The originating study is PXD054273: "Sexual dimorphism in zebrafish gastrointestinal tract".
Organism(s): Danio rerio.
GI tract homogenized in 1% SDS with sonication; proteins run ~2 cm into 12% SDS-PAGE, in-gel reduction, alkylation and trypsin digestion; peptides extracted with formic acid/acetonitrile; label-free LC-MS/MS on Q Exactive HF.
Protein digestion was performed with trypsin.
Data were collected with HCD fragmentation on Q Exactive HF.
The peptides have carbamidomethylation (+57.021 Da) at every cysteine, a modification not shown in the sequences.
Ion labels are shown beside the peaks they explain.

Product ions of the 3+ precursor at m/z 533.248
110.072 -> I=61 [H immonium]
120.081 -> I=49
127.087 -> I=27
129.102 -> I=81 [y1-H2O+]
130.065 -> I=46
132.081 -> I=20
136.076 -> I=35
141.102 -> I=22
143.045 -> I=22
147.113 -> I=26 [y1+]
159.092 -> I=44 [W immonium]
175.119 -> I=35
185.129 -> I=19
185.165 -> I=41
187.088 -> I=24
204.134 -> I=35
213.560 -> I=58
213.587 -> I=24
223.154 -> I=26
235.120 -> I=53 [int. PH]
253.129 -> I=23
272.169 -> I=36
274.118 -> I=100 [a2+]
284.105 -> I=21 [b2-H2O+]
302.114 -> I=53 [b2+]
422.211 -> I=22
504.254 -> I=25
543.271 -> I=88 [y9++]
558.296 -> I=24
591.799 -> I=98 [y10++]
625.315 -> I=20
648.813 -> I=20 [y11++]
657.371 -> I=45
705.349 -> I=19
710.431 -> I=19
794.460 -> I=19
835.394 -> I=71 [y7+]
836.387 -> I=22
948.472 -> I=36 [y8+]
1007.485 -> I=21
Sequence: DWNPHISESDRNK (confidence 99%)
Modifications: none; Chemical formula: C67H100N22O24; Theoretical neutral mass: 1596.7281 Da; Matched intensity: 49%; Bond coverage: 6 of 12; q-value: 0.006; Taxon: Danio rerio; Observed mass: 1596.722 Da; Stretches of unproven order: D1-W2, S7-N12